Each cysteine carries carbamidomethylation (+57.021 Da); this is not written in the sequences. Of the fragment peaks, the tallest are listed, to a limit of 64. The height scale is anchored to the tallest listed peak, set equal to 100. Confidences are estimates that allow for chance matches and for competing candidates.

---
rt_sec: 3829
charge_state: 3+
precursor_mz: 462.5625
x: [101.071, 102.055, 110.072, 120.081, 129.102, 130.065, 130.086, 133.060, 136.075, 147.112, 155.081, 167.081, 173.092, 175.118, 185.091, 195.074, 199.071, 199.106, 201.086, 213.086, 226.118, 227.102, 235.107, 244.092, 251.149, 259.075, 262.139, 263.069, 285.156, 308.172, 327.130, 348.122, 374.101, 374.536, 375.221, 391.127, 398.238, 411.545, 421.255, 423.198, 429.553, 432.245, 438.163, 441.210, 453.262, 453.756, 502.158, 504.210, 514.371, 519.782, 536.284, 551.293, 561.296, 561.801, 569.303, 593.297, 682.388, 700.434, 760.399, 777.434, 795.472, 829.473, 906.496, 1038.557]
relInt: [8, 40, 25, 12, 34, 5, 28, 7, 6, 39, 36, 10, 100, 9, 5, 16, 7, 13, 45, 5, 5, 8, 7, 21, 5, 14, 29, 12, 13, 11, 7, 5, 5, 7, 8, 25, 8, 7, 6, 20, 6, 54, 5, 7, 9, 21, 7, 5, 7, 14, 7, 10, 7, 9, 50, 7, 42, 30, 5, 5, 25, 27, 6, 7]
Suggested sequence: AEM[Oxidation]DQILHGLDK
Conf.: very strong
Mods: oxidation on M3
Molecular formula: C58H96N16O21S
Explained intensity: 70%
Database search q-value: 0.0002
Protein's organism: Homo sapiens
Neutral mass: 1384.666 Da
Residues the ladder does not order: A1-E2, D4-Q5
Ions assigned:
  147.112 y1 +K
  262.139 y2 +D
  375.221 y3 +L
  432.245 y4 +G
  569.303 y5 +H
  285.156 y5 2+
  682.388 y6 +L
  795.472 y7 +I
  398.238 y7 2+
  1038.557 y9 +DQ
  519.782 y9 2+
  593.297 y10 2+ +M[Oxidation]
  201.086 b2 +AE
  348.122 b3 +M[Oxidation]
  129.102 y1-H2O
  130.086 y1-NH3
  551.293 y5-H2O
  906.496 y8-NH3
  453.262 y8-H2O 2+
  453.756 y8-NH3 2+
  173.092 a2
  244.092 int(DQ)
  251.149 int(LH)
  263.069 int(M[Oxidation]D)
  308.172 int(LHG)
  391.127 int(M[Oxidation]DQ)
  421.255 int(ILHG)
  423.198 int(HGLD)
  504.210 int(M[Oxidation]DQI)
  101.071 imm. Q
  102.055 imm. E
  110.072 imm. H

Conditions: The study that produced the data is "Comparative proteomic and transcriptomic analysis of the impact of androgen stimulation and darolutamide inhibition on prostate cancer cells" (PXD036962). The sample was sourced from Homo sapiens. Experimental condition: strain: VCaP; material: prostate cancer cell line. Proteins were proteolysed with trypsin. Instrument: Q Exactive Plus, HCD.